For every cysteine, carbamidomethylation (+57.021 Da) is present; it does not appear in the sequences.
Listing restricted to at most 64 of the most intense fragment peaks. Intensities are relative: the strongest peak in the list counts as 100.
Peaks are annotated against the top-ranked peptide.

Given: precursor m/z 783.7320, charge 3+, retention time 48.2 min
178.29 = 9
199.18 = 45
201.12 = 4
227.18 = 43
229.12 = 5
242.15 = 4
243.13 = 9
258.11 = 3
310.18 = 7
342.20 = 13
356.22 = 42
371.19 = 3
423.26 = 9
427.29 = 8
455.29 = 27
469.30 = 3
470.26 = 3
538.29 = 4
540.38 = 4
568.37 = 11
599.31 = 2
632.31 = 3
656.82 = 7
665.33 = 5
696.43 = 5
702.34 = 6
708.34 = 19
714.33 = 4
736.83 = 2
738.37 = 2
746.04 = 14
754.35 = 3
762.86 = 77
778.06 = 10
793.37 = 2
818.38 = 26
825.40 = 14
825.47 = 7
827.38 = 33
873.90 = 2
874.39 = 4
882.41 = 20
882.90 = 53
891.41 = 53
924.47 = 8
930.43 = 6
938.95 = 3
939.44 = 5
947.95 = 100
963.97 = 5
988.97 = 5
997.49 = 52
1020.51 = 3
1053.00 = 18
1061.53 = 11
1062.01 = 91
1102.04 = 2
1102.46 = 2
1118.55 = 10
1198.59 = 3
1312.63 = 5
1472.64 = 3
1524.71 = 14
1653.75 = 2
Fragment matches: y2 +YK 310.18; y3 +L 423.26; y4 +D 538.29; y6 +AE 738.37; y7 +S 825.40; y8 +V 924.47; y9 +H 1061.53; y10 +H 1198.59; y11 +N 1312.63; y11²⁺ 656.82; y12²⁺ +D 714.33; y13 +P 1524.71; y13²⁺ 762.86; y14 +E 1653.75; y14²⁺ 827.38; y15²⁺ +Q 891.41; y16²⁺ +L 947.95; y17²⁺ +V 997.49; y17³⁺ 665.33; y18²⁺ +E 1062.01; y18³⁺ 708.34; y19²⁺ +L 1118.55; y19³⁺ 746.04; b2 +IL 227.18; b3 +E 356.22; b4 +V 455.29; b5 +L 568.37; b6 +Q 696.43; b7 +E 825.47; b17²⁺ 963.97; b18²⁺ +L 1020.51; b19²⁺ +Y 1102.04; y13-NH3²⁺ 754.35; y14-H2O²⁺ 818.38; y15-H2O²⁺ 882.41; y15-NH3²⁺ 882.90; y16-H2O²⁺ 938.95; y16-NH3²⁺ 939.44; y17-NH3²⁺ 988.97; y18-H2O²⁺ 1053.00; a2 199.18; a4 427.29; a5 540.38; parent-NH3³⁺ 778.06; int EV-CO 201.12; int EV 229.12; int LQ 242.15; int LE 243.13; int QE 258.11; int LEV 342.20; int LQE 371.19; int EVLQ 470.26
Shortlist:
#1 ILEVLQEPDNHHVSAEDLYK (near certain, 99%)
Elemental formula: C104H161N27O35 | Theoretical neutral mass: 2348.1648 Da | Mass error: +4.0 ppm | Intensity explained: 95% | Bond coverage: 18 of 19 | Organism: Escherichia coli | Neutral mass: 2348.174 Da | Order taken from the database: A15-E16

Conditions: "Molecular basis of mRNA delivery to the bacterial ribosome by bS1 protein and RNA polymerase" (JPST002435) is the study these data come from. The sample was prepared from Escherichia coli. Experimental condition: fraction: peptide SEC fraction 8. The enzyme used for digestion was trypsin. Tandem mass spectra were obtained on Orbitrap Fusion Lumos by means of HCD fragmentation.